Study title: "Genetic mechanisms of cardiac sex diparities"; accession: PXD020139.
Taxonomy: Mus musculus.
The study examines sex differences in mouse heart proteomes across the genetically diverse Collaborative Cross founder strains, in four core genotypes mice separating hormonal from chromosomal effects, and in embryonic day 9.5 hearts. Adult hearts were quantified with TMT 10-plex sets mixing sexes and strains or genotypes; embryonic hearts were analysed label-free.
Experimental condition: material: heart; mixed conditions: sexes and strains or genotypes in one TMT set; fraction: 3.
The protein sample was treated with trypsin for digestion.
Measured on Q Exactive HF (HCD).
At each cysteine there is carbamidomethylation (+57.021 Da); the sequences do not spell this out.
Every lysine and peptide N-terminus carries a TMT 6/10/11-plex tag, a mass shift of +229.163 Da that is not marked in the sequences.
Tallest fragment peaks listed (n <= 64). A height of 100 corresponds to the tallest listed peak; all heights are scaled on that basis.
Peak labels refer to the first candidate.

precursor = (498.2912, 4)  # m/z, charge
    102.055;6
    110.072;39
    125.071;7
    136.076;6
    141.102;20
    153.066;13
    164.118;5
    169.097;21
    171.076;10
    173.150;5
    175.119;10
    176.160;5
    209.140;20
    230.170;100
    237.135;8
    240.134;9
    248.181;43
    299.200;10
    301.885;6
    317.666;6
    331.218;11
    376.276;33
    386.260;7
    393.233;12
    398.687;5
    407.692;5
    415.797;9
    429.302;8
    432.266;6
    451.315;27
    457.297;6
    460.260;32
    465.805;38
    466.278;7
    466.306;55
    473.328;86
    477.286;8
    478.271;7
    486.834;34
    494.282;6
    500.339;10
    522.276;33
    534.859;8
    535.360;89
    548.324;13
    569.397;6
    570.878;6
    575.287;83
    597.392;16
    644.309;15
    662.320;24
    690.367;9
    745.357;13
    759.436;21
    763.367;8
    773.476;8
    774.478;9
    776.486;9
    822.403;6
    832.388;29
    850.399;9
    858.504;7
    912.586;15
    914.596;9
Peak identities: y1 +K at 376.276 | y2 +P at 473.328 | y3++ +K at 415.797 | y4++ +A at 451.315 | y5++ +A at 486.834 | y6++ +P at 535.360 | y7++ +A at 570.878 | b1 +T at 331.218 | b2 +E at 460.260 | b3 +N[Deamidated] at 575.287 | b4 +S at 662.320 | b5 +T at 763.367 | b6 +S at 850.399 | b4-H2O at 644.309 | b5-H2O at 745.357 | b6-H2O at 832.388 | a2 at 432.266 | a6 at 822.403 | int(AP-CO) at 141.102 | int(AP) at 169.097 | int(APA) at 240.134 | int(AK) at 429.302 | int(AAK) at 500.339 | int(PAAK) at 597.392 | immonium E at 102.055 | cleaved tag at 230.170
Matches:
1) TEN[Deamidated]STSAPAAKPK: 99%
PTMs: deamidation on N3 | Molecular formula: C78[13C]12H151N18[15N]3O28 | Matched intensity: 59%